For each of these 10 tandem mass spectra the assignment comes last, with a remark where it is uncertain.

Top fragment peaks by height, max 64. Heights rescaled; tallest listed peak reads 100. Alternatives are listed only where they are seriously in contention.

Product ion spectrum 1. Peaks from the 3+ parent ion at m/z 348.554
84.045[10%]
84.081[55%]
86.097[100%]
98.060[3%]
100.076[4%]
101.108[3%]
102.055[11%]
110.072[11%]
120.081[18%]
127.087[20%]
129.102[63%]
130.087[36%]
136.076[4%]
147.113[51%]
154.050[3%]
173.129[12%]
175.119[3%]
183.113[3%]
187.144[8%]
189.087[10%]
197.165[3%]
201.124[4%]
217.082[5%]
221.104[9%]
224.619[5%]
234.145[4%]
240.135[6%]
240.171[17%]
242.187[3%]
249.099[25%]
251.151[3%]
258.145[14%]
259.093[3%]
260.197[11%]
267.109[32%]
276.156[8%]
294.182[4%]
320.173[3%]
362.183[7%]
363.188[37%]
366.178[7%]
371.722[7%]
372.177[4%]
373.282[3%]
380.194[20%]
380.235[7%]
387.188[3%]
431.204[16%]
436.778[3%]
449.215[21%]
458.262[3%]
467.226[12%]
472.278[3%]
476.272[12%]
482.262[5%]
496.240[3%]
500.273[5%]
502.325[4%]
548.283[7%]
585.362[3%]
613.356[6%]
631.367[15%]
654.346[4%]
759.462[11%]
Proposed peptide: unassigned
Measured neutral mass: 1042.640 Da

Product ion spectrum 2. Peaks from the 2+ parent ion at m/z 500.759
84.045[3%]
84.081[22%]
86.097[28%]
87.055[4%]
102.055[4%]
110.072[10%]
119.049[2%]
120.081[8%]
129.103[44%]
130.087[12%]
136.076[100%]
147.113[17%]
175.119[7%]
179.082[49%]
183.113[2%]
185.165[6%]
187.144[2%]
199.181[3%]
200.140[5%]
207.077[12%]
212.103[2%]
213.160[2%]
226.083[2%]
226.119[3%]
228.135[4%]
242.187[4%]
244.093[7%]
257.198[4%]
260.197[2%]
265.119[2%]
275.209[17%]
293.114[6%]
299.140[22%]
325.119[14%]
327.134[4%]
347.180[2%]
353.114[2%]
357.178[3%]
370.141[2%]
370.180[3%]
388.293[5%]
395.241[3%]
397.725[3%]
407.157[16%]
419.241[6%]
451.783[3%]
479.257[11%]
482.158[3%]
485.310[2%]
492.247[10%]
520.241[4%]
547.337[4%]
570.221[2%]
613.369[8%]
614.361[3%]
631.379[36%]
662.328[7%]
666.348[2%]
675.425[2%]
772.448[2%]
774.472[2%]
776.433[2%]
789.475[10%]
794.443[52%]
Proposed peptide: [Acetyl]-YYENIKK at M+1
Match confidence: 90%
Other candidates: none close
Mods: acetylation on the N-terminus
Monoisotopic mass: 998.5073 Da
Explained intensity: 65%
Cleavages seen: 5 of 6
Measured neutral mass: 999.503 Da (M+1 peak)
Order not fixed by the main ion series: E3-N4
Interpreted peaks: {"immonium E-H2O": 84.045, "immonium K-NH3": 84.081, "immonium L/I": 86.097, "immonium N": 87.055, "immonium E": 102.055, "y1-H2O": 129.103, "y1-NH3": 130.087, "immonium Y": 136.076, "y1": 147.113, "internal NI-CO": 200.140, "internal EN-H2O": 226.083, "internal NI": 228.135, "internal IK": 242.187, "internal EN": 244.093, "y2-H2O": 257.198, "internal YE-CO": 265.119, "y2": 275.209, "internal YE": 293.114, "internal ENI": 357.178, "y3": 388.293, "y6²⁺": 397.725, "internal YEN": 407.157, "y4-NH3": 485.310, "internal YENI": 520.241, "y5-H2O": 613.369, "y5": 631.379, "y6-H2O": 776.433, "y6": 794.443}

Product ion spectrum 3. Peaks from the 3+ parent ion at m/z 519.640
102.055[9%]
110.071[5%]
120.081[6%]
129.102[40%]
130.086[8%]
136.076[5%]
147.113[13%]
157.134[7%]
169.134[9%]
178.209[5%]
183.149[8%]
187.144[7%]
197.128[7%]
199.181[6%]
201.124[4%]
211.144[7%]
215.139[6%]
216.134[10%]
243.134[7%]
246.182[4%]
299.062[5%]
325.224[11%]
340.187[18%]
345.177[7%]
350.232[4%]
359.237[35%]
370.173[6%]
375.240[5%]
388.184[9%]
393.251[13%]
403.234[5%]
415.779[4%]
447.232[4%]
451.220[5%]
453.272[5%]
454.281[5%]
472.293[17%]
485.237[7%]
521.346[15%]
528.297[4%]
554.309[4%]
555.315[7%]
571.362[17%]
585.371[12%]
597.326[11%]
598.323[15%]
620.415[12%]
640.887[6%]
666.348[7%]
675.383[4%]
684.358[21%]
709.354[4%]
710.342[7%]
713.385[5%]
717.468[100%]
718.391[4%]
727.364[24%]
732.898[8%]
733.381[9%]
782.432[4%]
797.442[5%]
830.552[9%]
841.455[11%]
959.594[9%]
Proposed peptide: [Acetyl]-SKEPLEIPVKFVK at M+1
Match confidence: 90%
Other candidates: none close
Mods: acetylation on the N-terminus
Monoisotopic mass: 1554.9021 Da
Explained intensity: 64%
Cleavages seen: 9 of 12
Measured neutral mass: 1555.898 Da (M+1 peak)
Order not fixed by the main ion series: S1-E3, P4-L5
Interpreted peaks: {"a1": 102.055, "immonium F": 120.081, "y1-H2O": 129.102, "y1-NH3": 130.086, "y1": 147.113, "internal PL-CO": 183.149, "y3²⁺": 197.128, "internal PL": 211.144, "internal LE-CO": 215.139, "internal LE": 243.134, "y2": 246.182, "internal PVK": 325.224, "internal EPL": 340.187, "y6²⁺": 359.237, "y3-H2O": 375.240, "y3": 393.251, "y7²⁺": 415.779, "internal PLEI": 453.272, "internal PVKF": 472.293, "y4": 521.346, "internal PVKFV": 571.362, "y10²⁺": 585.371, "b5": 597.326, "b5 13C": 598.323, "y5": 620.415, "y11-H2O²⁺": 640.887, "y6": 717.468, "y7": 830.552, "y8": 959.594}

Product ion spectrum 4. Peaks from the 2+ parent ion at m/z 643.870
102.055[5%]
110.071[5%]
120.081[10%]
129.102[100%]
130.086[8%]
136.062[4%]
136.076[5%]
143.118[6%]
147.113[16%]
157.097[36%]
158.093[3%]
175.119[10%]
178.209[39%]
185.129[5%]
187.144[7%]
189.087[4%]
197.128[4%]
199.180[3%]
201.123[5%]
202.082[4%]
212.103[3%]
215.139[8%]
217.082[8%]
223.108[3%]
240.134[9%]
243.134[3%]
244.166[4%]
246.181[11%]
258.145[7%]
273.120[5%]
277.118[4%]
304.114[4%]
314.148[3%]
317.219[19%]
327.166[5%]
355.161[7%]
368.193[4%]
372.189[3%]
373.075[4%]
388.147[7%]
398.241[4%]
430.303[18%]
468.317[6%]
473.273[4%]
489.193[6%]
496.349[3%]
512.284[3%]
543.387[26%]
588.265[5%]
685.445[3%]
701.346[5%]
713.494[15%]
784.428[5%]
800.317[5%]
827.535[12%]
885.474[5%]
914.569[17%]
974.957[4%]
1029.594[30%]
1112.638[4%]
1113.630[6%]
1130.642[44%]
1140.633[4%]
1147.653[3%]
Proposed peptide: [Acetyl]-ITDSNAVLLAVK at M+1
Match confidence: 90%
Other candidates: none close
Mods: acetylation on the N-terminus
Monoisotopic mass: 1284.7289 Da
Explained intensity: 55%
Cleavages seen: 10 of 11
Taxon: Borreliella burgdorferi
Measured neutral mass: 1285.725 Da (M+1 peak)
Order not fixed by the main ion series: A6-V7
Interpreted peaks: {"y1-H2O": 129.102, "y1-NH3": 130.086, "y1": 147.113, "y2": 246.181, "internal SNA": 273.120, "internal TDS": 304.114, "y3": 317.219, "internal SNAV": 372.189, "internal DSNA": 388.147, "internal NAVL": 398.241, "y4": 430.303, "y5": 543.387, "y7": 713.494, "y8": 827.535, "y9": 914.569, "y10": 1029.594, "y11-H2O": 1112.638, "y11-H2O 13C": 1113.630, "y11": 1130.642}

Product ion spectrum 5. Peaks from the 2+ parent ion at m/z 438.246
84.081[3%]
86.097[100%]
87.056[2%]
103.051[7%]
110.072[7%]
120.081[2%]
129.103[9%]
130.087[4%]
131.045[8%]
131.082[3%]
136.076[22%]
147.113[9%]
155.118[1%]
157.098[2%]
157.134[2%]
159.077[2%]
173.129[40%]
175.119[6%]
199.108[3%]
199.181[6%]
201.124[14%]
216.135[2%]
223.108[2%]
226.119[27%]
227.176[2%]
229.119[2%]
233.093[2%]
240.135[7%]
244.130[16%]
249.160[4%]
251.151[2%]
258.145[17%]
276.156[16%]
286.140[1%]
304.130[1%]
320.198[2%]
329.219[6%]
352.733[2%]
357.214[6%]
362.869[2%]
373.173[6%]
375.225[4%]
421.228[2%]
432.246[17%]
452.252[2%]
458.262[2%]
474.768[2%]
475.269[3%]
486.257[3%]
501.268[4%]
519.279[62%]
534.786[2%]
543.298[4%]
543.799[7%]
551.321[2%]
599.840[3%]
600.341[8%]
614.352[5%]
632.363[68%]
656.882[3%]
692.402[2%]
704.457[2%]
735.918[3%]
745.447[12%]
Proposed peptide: [Acetyl]-SLLSGVEK at M+1
Match confidence: 90%
Other candidates: none close
Mods: acetylation on the N-terminus
Monoisotopic mass: 873.4807 Da
Explained intensity: 76%
Cleavages seen: 7 of 7
Measured neutral mass: 874.477 Da (M+1 peak)
Order not fixed by the main ion series: none
Interpreted peaks: {"immonium K-NH3": 84.081, "immonium L/I": 86.097, "y1-H2O": 129.103, "y1-NH3": 130.087, "y1": 147.113, "internal GV": 157.098, "internal LS-CO": 173.129, "internal LL-CO": 199.181, "internal LS": 201.124, "internal SGV-H2O": 226.119, "internal LL": 227.176, "internal VE": 229.119, "internal SGV": 244.130, "y2-H2O": 258.145, "y2": 276.156, "internal GVE": 286.140, "y3-H2O": 357.214, "internal SGVE": 373.173, "y3": 375.225, "y4": 432.246, "y5-H2O": 501.268, "y5": 519.279, "y6-H2O": 614.352, "y6": 632.363, "y7": 745.447}

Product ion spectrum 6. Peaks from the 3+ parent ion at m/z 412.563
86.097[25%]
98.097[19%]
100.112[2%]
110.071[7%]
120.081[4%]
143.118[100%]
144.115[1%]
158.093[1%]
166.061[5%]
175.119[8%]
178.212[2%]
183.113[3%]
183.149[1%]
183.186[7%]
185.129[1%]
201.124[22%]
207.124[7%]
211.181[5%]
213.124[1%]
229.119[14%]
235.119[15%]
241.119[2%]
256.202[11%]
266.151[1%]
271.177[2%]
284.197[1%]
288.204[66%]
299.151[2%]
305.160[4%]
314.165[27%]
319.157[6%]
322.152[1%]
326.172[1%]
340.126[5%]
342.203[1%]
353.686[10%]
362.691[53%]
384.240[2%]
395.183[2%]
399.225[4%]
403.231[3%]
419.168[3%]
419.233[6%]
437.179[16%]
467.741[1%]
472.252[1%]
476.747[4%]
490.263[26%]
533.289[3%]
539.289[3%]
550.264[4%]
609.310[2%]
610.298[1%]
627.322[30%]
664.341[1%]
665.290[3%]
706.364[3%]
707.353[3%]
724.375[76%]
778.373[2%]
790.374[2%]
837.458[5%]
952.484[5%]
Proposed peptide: [Acetyl]-IIEIFSDSLR at M+1
Match confidence: 95%
Other candidates: none close
Mods: acetylation on the N-terminus
Monoisotopic mass: 1233.6605 Da
Explained intensity: 51%
Cleavages seen: 5 of 9
Measured neutral mass: 1234.667 Da (M+1 peak)
Order not fixed by the main ion series: I1-E3, F5-S6, D7-S8
Interpreted peaks: {"immonium L/I": 86.097, "immonium F": 120.081, "y1-NH3": 158.093, "y1": 175.119, "internal SL-H2O": 183.113, "internal SL": 201.124, "y2-NH3": 271.177, "y2": 288.204, "y6-H2O²⁺": 353.686, "y6²⁺": 362.691, "y7²⁺": 419.233, "internal FSDS": 437.179, "y4-H2O": 472.252, "y4": 490.263, "y6-H2O": 706.364, "y6-NH3": 707.353, "y6": 724.375, "y7": 837.458}

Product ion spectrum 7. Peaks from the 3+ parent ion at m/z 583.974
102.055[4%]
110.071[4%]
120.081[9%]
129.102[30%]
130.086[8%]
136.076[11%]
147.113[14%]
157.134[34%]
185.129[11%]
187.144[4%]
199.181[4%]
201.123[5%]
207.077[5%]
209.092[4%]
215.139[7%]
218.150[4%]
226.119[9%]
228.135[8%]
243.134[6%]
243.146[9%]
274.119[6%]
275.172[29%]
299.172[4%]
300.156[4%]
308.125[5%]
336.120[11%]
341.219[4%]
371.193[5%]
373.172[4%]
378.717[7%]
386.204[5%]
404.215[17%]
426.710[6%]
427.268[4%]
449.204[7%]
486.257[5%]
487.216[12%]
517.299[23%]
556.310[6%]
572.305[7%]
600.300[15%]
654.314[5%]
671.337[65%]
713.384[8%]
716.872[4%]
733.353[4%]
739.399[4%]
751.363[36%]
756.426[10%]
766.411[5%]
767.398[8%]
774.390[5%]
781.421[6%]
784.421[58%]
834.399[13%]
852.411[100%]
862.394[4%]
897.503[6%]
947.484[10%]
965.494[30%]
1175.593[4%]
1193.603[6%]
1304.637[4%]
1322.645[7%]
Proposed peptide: none found
Measured neutral mass: 1748.900 Da

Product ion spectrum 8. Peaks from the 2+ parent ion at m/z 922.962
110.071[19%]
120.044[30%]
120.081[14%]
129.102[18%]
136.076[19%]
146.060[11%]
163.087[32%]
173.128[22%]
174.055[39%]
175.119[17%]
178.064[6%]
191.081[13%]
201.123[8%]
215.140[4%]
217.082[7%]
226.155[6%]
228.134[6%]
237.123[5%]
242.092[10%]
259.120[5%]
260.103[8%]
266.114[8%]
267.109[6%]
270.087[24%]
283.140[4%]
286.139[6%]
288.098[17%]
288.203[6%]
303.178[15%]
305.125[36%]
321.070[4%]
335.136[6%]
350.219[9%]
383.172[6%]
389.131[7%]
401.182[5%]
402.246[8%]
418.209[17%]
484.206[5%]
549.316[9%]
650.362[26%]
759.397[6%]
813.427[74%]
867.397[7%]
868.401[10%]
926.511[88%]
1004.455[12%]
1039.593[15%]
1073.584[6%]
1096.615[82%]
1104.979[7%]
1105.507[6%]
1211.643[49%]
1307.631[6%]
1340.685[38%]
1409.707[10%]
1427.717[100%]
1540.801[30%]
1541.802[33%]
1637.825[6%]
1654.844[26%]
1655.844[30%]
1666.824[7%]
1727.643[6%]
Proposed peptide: unknown
Measured neutral mass: 1843.909 Da

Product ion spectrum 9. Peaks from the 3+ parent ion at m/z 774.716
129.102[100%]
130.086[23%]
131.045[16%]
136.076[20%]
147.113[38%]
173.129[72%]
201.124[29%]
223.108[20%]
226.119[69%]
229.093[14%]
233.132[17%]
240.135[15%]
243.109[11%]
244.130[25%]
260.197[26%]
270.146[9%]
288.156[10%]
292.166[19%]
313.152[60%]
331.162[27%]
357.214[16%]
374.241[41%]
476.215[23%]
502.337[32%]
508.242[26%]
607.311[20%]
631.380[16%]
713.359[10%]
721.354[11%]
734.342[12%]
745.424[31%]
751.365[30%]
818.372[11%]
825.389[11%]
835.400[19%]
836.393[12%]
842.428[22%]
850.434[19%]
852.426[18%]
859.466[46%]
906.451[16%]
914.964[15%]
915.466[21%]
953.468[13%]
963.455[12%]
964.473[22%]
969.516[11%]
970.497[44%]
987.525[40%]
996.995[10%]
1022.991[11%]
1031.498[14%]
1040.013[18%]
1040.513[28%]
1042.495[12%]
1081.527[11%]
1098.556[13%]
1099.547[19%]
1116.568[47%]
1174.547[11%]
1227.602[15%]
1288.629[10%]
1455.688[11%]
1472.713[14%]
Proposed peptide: [Acetyl]-SISYKEVNNQEQNNEKNLK at M+1
Match confidence: 85%
Other candidates: none close
Mods: acetylation on the N-terminus
Monoisotopic mass: 2320.1295 Da
Explained intensity: 59%
Cleavages seen: 12 of 18
Measured neutral mass: 2321.126 Da (M+1 peak)
Order not fixed by the main ion series: S1-I2, S3-Y4, K5-V7, N8-Q10
Interpreted peaks: {"y1-H2O": 129.102, "y1-NH3": 130.086, "immonium Y": 136.076, "y1": 147.113, "internal IS-CO": 173.129, "internal IS": 201.124, "internal NN": 229.093, "internal NQ": 243.109, "y2": 260.197, "internal YK": 292.166, "y3-NH3": 357.214, "y3": 374.241, "y4": 502.337, "internal SYKE": 508.242, "y5": 631.380, "y6": 745.424, "y7": 859.466, "y15-NH3²⁺": 906.451, "y15²⁺": 914.964, "y15²⁺ 13C": 915.466, "y8-H2O": 969.516, "y8-NH3": 970.497, "y8": 987.525, "y17²⁺": 1040.013, "y17²⁺ 13C": 1040.513, "y9-H2O": 1098.556, "y9-NH3": 1099.547, "y9": 1116.568, "y10-NH3": 1227.602, "y12-NH3": 1455.688, "y12": 1472.713}

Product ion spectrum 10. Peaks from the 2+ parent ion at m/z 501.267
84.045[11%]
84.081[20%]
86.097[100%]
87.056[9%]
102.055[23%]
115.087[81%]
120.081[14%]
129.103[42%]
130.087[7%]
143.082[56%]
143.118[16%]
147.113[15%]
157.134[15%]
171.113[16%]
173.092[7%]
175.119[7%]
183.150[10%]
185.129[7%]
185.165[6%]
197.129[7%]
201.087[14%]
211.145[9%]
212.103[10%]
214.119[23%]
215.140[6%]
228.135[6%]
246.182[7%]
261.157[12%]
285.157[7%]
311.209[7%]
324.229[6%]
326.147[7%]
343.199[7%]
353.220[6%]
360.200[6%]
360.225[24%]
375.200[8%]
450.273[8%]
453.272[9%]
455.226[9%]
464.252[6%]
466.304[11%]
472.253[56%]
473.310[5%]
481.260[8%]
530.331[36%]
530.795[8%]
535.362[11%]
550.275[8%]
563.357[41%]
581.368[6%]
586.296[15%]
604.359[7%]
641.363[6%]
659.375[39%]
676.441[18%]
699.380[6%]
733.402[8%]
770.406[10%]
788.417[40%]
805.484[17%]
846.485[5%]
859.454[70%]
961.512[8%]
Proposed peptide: [Acetyl]-VAEEGINVK at M+1
Match confidence: 90%
Other candidates: none close
Mods: acetylation on the N-terminus
Monoisotopic mass: 999.5237 Da
Explained intensity: 44%
Cleavages seen: 8 of 8
Measured neutral mass: 1000.519 Da (M+1 peak)
Order not fixed by the main ion series: none
Interpreted peaks: {"immonium E-H2O": 84.045, "immonium K-NH3": 84.081, "immonium L/I": 86.097, "immonium N": 87.056, "immonium E": 102.055, "y1-H2O": 129.103, "y1-NH3": 130.087, "y1": 147.113, "a2": 185.129, "y2": 246.182, "internal GIN": 285.157, "y3-NH3": 343.199, "y3": 360.225, "y4": 473.310, "y5": 530.331, "y6-H2O": 641.363, "y6": 659.375, "y7-H2O": 770.406, "y7": 788.417, "y8": 859.454}

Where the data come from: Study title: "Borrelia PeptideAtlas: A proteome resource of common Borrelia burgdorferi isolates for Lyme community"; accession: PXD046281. Source organism: Borreliella burgdorferi. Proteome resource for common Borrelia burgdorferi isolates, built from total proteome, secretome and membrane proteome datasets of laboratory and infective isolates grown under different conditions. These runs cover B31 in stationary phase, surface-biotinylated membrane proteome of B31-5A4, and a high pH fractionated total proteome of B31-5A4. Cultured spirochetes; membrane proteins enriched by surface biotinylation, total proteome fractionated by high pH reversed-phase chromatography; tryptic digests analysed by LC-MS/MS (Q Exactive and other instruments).